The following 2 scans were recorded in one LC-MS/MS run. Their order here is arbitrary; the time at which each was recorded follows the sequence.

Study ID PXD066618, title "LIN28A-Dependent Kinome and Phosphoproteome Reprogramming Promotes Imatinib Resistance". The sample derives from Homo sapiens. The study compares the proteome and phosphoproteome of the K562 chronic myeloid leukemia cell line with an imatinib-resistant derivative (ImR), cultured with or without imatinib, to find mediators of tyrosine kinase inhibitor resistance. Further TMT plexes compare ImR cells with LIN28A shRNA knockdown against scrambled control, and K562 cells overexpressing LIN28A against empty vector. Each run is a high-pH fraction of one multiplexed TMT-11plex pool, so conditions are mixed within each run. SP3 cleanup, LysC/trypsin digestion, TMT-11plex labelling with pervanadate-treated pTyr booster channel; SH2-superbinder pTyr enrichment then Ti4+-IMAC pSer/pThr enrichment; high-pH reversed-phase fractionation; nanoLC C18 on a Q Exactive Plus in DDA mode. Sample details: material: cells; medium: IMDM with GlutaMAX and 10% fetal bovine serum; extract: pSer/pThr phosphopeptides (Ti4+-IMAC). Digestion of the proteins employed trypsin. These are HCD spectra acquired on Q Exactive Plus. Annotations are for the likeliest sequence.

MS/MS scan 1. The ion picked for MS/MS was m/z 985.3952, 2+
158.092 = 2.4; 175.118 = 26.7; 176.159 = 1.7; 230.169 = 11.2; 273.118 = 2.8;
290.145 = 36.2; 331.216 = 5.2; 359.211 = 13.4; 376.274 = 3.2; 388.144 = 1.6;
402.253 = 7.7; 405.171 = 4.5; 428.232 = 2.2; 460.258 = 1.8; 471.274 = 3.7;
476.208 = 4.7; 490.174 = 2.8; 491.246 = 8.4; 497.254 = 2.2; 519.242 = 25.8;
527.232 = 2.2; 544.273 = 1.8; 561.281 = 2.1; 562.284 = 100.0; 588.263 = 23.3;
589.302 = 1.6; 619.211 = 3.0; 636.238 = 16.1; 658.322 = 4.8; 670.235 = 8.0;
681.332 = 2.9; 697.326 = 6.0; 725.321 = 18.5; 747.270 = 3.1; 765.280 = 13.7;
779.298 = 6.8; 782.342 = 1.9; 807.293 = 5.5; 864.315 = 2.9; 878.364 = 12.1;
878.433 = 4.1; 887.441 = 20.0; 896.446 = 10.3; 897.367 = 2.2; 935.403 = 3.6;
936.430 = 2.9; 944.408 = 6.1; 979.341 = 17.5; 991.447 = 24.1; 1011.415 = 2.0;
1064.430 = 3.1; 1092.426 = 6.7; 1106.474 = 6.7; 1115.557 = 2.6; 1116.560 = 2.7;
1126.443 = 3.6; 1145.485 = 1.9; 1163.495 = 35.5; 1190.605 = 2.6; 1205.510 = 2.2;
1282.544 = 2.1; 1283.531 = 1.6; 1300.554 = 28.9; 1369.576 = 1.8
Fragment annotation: 175.118 y1 | 290.145 y2 | 405.171 y3 | 476.208 y4 | 636.238 y5 | 765.280 y6 | 878.364 y7 | 991.447 y8 | 1106.474 y9 | 1163.495 y10 | 1300.554 y11 | 359.211 b1 | 519.242 b2 | 670.235 b3 | 807.293 b4 | 864.315 b5 | 979.341 b6 | 1092.426 b7 | 1205.510 b8 | 158.092 y1-NH3 | 273.118 y2-NH3 | 388.144 y3-NH3 | 619.211 y5-NH3 | 747.270 y6-H2O | 1145.485 y10-H2O | 1282.544 y11-H2O | 1283.531 y11-NH3 | 331.216 a1 | 491.246 a2 | 779.298 a4 | 1064.430 a7 | 230.169 cleaved tag
Peptide call: [+229.1629]-EC[+57.0215]C[+47.9847]HGDLLEC[+57.0215]ADDR
Probability correct: 90%
tR = 68.2 min

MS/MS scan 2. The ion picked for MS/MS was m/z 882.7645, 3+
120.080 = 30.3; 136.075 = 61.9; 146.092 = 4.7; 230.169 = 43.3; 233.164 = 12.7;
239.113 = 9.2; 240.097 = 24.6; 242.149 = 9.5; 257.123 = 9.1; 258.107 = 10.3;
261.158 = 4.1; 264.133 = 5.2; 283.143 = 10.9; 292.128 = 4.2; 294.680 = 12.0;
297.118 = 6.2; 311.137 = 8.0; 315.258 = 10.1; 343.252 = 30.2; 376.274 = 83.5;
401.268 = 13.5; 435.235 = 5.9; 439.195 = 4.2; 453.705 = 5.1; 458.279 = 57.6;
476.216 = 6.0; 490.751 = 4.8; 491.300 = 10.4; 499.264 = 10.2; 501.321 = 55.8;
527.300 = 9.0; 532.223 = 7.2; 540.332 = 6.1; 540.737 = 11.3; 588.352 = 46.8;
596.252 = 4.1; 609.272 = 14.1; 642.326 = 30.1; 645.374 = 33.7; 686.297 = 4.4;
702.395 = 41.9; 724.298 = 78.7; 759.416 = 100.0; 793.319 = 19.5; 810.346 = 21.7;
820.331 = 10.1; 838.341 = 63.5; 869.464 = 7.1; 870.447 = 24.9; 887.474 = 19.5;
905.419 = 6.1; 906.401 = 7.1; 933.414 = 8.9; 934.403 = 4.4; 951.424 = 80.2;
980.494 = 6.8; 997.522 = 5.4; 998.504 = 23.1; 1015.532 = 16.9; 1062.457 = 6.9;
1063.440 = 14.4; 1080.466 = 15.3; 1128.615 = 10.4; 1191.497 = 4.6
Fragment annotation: 376.274 y1 | 491.300 y2 | 588.352 y3 | 294.680 y3²⁺ | 645.374 y4 | 702.395 y5 | 759.416 y6 | 887.474 y7 | 1015.532 y8 | 1128.615 y9 | 343.252 b1 | 458.279 b2 | 609.272 b3 | 724.298 b4 | 838.341 b5 | 951.424 b6 | 1080.466 b7 | 869.464 y7-H2O | 870.447 y7-NH3 | 435.235 y7-H2O²⁺ | 997.522 y8-H2O | 998.504 y8-NH3 | 499.264 y8-H2O²⁺ | 820.331 b5-H2O | 933.414 b6-H2O | 934.403 b6-NH3 | 1062.457 b7-H2O | 1063.440 b7-NH3 | 1191.497 b8-NH3 | 315.258 a1 | 810.346 a5 | 233.164 int FI-CO | 240.097 int EQ-H2O | 242.149 int IQ | 257.123 int QQ | 258.107 int EQ | 261.158 int FI | 264.133 int QY-CO | 283.143 int YF-CO | 292.128 int QY | 311.137 int YF | 439.195 int QYF | 120.080 immonium F | 136.075 immonium Y | 230.169 cleaved tag
Peptide call: [+229.1629]-IDC[+47.9847]DNLEQYFIQQGGGPDK[+229.1629]
Probability correct: 90%
tR = 131.0 min